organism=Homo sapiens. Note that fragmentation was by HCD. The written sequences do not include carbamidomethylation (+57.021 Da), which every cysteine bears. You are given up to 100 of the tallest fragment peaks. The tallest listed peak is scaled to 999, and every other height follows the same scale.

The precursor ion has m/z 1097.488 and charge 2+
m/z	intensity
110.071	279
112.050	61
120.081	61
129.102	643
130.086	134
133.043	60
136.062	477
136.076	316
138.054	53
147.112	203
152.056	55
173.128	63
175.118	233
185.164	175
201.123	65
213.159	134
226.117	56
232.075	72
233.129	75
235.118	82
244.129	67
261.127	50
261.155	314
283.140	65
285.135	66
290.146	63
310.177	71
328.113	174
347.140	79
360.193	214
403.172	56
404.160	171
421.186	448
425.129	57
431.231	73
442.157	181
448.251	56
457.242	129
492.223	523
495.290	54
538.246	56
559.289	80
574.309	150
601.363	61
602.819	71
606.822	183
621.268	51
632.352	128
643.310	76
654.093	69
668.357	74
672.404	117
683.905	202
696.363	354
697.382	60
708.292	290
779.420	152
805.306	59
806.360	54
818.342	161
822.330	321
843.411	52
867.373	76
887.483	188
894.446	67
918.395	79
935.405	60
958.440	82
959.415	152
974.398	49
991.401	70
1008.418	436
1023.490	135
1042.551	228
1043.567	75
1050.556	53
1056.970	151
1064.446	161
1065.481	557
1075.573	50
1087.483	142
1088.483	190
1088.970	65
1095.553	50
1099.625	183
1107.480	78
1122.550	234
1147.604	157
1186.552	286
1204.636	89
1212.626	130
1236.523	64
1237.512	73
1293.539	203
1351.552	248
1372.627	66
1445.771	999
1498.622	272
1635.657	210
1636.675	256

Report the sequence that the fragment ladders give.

Given a precursor m/z of 1097.488 and a charge of 2+, the neutral mass equals 2192.961 Da.

Reading the y ions from the C-terminus, with water plus a proton (19.018) as the start:
y1 147.112: +128.094 = K
y2 261.155: +114.043 = N
y3 421.186: +160.031 = C(+57.02)
y4 492.223: +71.037 = A
y5 621.268: +129.045 = E
y6 708.292: +87.024 = S
y7 822.330: +114.038 = N
y8 1008.418: +186.088 = W
y9 1107.480: +99.062 = V
y10 1236.523: +129.043 = E
y11 1351.552: +115.029 = D
y12 1498.622: +147.070 = F
MH+ exceeds the last y ion by 695.35, corresponding to residues not identified by this step

b ladder as read from the N-terminus, with a proton (1.007) as the base:
b2 213.159: +212.152 = a mass that would fit L/I + V
b3 360.193: +147.034 = M(+15.99)
b4 431.231: +71.038 = A
b5 559.289: +128.058 = Q
b7 843.411: +284.122 = a mass that would fit F + H
b8 958.440: +115.029 = D
b9 1087.483: +129.043 = E
b10 1186.552: +99.069 = V
b11 1372.627: +186.075 = W

The complement of y 1498.622 lies 137.07 from b 559.289: H

Result: <212.152>M[Oxidation]AQHFDEVWNSEACNK, incomplete where a mass is shown.

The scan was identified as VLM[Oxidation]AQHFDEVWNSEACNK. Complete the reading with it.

VL accounts for the 212.152 gap (calc. 212.152).
The whole peptide comes to 2192.962 Da, against 2192.961 measured.

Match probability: 0.99
Peak identities:
| m/z | ion |
|---|---|
| 147.112 | y1 |
| 261.155 | y2 |
| 421.186 | y3 |
| 492.223 | y4 |
| 621.268 | y5 |
| 708.292 | y6 |
| 822.330 | y7 |
| 1008.418 | y8 |
| 1107.480 | y9 |
| 1236.523 | y10 |
| 1351.552 | y11 |
| 1498.622 | y12 |
| 818.342 | y13^2+ |
| 991.401 | y16^2+ |
| 213.159 | b2 |
| 360.193 | b3 |
| 431.231 | b4 |
| 559.289 | b5 |
| 843.411 | b7 |
| 958.440 | b8 |
| 1087.483 | b9 |
| 1186.552 | b10 |
| 1372.627 | b11 |
| 129.102 | y1-H2O |
| 130.086 | y1-NH3 |
| 244.129 | y2-NH3 |
| 403.172 | y3-H2O |
| 404.160 | y3-NH3 |
| 805.306 | y7-NH3 |
| 959.415 | y16-CH4SO^2+ |
| 495.290 | b5-CH4SO |
| 632.352 | b6-CH4SO |
| 779.420 | b7-CH4SO |
| 894.446 | b8-CH4SO |
| 1023.490 | b9-CH4SO |
| 1122.550 | b10-CH4SO |
| 185.164 | a2 |
| 1065.481 | precursor-CH4SO^2+ |
| 1088.483 | precursor-H2O^2+ |
| 1088.970 | precursor-NH3^2+ |
| 232.075 | AC internal |
| 233.129 | LM[Oxidation]-CO internal |
| 261.127 | LM[Oxidation] internal |
| 285.135 | HF internal |
| 110.071 | immonium H |
| 120.081 | immonium F |
| 133.043 | immonium C(cam) |